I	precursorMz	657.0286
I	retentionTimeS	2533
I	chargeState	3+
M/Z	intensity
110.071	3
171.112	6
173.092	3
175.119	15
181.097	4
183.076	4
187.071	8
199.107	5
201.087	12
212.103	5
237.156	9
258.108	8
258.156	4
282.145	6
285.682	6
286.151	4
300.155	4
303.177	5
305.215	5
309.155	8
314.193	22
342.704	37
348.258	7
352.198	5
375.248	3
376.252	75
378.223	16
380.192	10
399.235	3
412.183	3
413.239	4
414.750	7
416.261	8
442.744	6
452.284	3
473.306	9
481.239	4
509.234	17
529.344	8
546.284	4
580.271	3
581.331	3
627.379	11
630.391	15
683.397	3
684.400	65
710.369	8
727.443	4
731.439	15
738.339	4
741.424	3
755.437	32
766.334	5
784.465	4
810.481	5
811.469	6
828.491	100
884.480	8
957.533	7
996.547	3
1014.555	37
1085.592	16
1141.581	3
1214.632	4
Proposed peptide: (tmtpro)-APPGGAEAGEPTTLLQR
Confidence in the match: 99%
Mods: a TMTpro tag on the N-terminus
Calculated monoisotopic mass: 1968.0601 Da
Precursor mass error: +2.0 ppm
Explained intensity: 79%
From protein: DNA-binding protein RFX5 (RFX5, P48382)
Position in protein: 17-33
Taxon: Homo sapiens
Order taken from the database: P3-G4
Explained peaks:
int. PT-CO 171.112
int. AE-CO 173.092
y1 175.119
int. PT-H2O 181.097
int. AE-H2O 183.076
int. GE 187.071
int. PT 199.107
int. AE 201.087
int. PGG 212.103
int. GAE 258.108
int. PTT-H2O 282.145
y2-NH3 286.151
int. PTT 300.155
y2 303.177
tag ion 305.215
int. PPGG 309.155
a1 348.258
b1 376.252
int. PPGGA 380.192
y3-NH3 399.235
int. PGGAE 412.183
int. PTTL 413.239
y7++ 414.750
y3 416.261
b2 473.306
int. PPGGAE 509.234
y4 529.344
b4 627.379
y5 630.391
b5 684.400
a6 727.443
y6 731.439
b6 755.437
y7-H2O 810.481
y7-NH3 811.469
y7 828.491
b7 884.480
y8 957.533
y9-H2O 996.547
y9 1014.555
y10 1085.592
b10 1141.581
y11 1214.632

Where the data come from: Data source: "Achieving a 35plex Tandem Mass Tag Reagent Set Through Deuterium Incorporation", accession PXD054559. Organism of origin: Homo sapiens. Conditions of this sample: material: cells. Digestion of the proteins employed trypsin. Ion dissociation was performed by HCD.